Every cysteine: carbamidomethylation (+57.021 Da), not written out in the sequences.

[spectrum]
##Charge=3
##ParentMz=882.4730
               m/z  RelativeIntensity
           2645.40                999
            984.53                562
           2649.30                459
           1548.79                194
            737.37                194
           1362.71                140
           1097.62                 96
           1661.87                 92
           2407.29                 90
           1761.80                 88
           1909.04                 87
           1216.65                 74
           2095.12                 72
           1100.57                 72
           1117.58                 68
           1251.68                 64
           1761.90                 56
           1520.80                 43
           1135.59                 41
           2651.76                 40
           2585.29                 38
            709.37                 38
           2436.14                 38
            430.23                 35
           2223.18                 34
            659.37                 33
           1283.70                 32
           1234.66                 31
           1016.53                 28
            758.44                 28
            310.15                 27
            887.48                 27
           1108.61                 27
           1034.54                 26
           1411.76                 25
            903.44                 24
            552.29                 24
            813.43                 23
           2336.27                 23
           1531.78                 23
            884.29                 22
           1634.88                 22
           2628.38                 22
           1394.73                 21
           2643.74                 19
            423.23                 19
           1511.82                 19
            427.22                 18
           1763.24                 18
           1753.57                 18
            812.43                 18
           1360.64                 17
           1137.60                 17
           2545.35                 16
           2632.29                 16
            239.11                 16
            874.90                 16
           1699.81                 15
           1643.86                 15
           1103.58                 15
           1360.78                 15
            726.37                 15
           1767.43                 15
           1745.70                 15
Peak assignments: 430.23 (y4), 659.37 (y6 +TK), 758.44 (y7 +V), 887.48 (y8 +E), 984.53 (y9 +P), 1097.62 (y10 +L), 1283.70 (y11 +W), 1411.76 (y12 +Q), 1909.04 (y17), 2095.12 (y18 +W), 2223.18 (y19 +Q), 2336.27 (y20 +L), 2407.29 (y21 +A), 239.11 (b2 +TH), 310.15 (b3 +A), 423.23 (b4 +L), 737.37 (b6 +QW), 1034.54 (b9 +PSL), 1135.59 (b10 +T), 1234.66 (b11 +V), 1362.71 (b12 +Q), 1548.79 (b13 +W), 1661.87 (b14 +L), 1394.73 (y12-NH3), 1103.58 (y19-NH3++), 903.44 (b8-H2O), 1016.53 (b9-H2O), 1117.58 (b10-H2O), 1216.65 (b11-H2O), 1531.78 (b13-NH3), 1643.86 (b14-H2O), 1520.80 (a13), 2645.40 (p)
Leading candidate: THALQWPSLTVQWLPEVTKPEGK
Est. probability: 99%
Close rivals: n/a
PTMs: none
Chemical formula: C123H189N31O34
Mass error: -1.6 ppm
Matched intensity: 71%
Cleavages seen: 15 of 22
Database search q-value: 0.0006
Protein's organism: Mus musculus

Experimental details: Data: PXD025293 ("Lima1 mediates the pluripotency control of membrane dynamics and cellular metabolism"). Species of origin: Mus musculus. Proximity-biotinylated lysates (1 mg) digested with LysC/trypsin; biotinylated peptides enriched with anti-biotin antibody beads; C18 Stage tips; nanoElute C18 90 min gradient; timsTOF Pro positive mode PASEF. Protein digestion was performed with trypsin. The instrument used was timsTOF Pro. Note that fragments of known charge are reported as if singly charged.